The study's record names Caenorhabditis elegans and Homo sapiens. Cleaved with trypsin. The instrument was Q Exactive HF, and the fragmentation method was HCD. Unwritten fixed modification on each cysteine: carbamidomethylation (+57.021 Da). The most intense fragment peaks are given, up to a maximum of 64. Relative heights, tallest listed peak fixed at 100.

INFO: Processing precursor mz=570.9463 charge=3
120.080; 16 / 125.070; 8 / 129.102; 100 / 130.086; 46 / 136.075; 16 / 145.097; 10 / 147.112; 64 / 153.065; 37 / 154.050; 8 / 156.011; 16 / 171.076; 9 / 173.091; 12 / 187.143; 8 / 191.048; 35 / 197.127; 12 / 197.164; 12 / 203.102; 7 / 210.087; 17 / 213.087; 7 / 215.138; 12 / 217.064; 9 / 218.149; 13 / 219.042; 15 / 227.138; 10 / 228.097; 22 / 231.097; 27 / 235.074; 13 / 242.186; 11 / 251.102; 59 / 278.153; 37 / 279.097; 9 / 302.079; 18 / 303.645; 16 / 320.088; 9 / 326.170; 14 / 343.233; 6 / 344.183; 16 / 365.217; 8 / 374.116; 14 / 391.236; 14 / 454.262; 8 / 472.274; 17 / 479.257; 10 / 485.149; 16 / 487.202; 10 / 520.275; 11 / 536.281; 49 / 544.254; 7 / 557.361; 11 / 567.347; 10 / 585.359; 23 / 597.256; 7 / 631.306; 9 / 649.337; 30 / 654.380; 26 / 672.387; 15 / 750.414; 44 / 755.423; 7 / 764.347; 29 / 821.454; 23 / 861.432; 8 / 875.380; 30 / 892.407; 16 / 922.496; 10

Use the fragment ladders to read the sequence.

At charge 3+, a precursor m/z of 570.9463 gives a neutral mass of 1709.817 Da.

The y ladder begins at 19.018 (water plus a proton) and is read from the C-terminus:
y1 147.112: +128.094 = K
y2 278.153: +131.041 = M
y3 391.236: +113.083 = L/I
y4 520.275: +129.039 = E
y6 764.347: +244.072 = a mass that would fit D + E, or M(+15.99) + P
y7 892.407: +128.060 = Q
Last y -> MH+ (whole peptide): 818.42 = an unassigned stretch

b series (read from the N-terminus; start 1.007, a proton):
b2 242.186: +241.179 = a mass that would fit K + L/I
b3 343.233: +101.047 = T
b4 472.274: +129.041 = E
b5 585.359: +113.085 = L/I
b6 672.387: +87.028 = S

Given the precursor mass, the b ion at 672.387 and the y ion at 892.407 break bonds that are 147.04 apart: M(+15.99)

Sequence with mass gaps: [gap 241.179]TELSM[Oxidation]Q[gap 244.072]ELMK. Leu and Ile weigh the same, so both are written L.

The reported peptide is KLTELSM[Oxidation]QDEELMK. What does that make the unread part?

KL accounts for the 241.179 gap (calc. 241.179).
DE accounts for the 244.072 gap (calc. 244.070).
The whole peptide comes to 1709.822 Da, against 1709.817 measured.

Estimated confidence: 99%
Peak identities: 129.10 (y1-H2O), 130.09 (y1-NH3), 147.11 (y1), 242.19 (b2), 278.15 (y2), 326.17 (int LTE-H2O), 343.23 (b3), 344.18 (int LTE), 374.12 (int DEE), 391.24 (y3), 454.26 (b4-H2O), 472.27 (b4), 487.20 (int DEEL), 520.28 (y4), 557.36 (a5), 567.35 (b5-H2O), 585.36 (b5), 631.31 (y5-H2O), 654.38 (b6-H2O), 672.39 (b6), 755.42 (b7-CH4SO), 764.35 (y6), 875.38 (y7-NH3), 892.41 (y7)